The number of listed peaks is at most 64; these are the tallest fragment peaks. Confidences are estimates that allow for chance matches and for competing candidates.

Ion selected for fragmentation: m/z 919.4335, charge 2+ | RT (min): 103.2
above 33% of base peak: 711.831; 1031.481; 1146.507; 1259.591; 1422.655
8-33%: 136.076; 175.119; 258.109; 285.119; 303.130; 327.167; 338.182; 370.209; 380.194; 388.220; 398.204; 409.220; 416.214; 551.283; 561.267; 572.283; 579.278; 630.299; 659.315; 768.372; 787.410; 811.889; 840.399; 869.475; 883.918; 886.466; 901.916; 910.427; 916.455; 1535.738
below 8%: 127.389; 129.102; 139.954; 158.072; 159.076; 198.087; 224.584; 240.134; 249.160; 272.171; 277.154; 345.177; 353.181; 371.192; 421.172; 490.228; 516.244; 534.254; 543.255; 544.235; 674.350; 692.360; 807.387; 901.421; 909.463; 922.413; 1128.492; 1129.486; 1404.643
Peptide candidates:
1. ASGSLYLDDEKSYAYR: 99%
PTMs: none
Elemental formula: C81H120N20O29
Monoisotopic mass: 1836.8530 Da
Explained intensity: 84%
Protein's organism: Drosophila melanogaster
Observed mass: 1836.852 Da
Order taken from the database: none
Marked peaks: {"136.076": "immonium Y", "159.076": "b_2", "175.119": "y_1", "198.087": "b_3-H2O", "249.160": "internal-LY-CO", "277.154": "internal-LY", "285.119": "b_4-H2O", "303.130": "b_4", "327.167": "internal-EKS-H2O", "338.182": "y_2", "345.177": "internal-EKS", "388.220": "a_5", "398.204": "b_5-H2O", "409.220": "y_3", "416.214": "b_5", "516.244": "y_8²⁺", "551.283": "a_6", "561.267": "b_6-H2O", "572.283": "y_4", "579.278": "b_6", "630.299": "y_10²⁺", "659.315": "y_5", "674.350": "b_7-H2O", "692.360": "b_7", "711.831": "y_11²⁺", "768.372": "y_12²⁺", "787.410": "y_6", "807.387": "b_8", "811.889": "y_13²⁺", "840.399": "y_14²⁺", "883.918": "y_15²⁺", "910.427": "p-H2O²⁺", "916.455": "y_7", "922.413": "b_9", "1031.481": "y_8", "1128.492": "y_9-H2O", "1129.486": "y_9-NH3", "1146.507": "y_9", "1259.591": "y_10", "1404.643": "y_11-H2O", "1422.655": "y_11", "1535.738": "y_12"}

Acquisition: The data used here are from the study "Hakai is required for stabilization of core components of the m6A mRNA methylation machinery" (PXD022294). Sample origin: Drosophila melanogaster. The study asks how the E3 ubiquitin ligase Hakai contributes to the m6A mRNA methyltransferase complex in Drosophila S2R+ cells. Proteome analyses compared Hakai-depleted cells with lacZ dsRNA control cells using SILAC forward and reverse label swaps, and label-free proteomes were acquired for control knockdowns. The sample: strain: S2R+; material: cells; genotype: control knockdown (lacZ dsRNA). Cleavage enzyme: trypsin. Precursors were fragmented using HCD; instrument: Q Exactive Plus.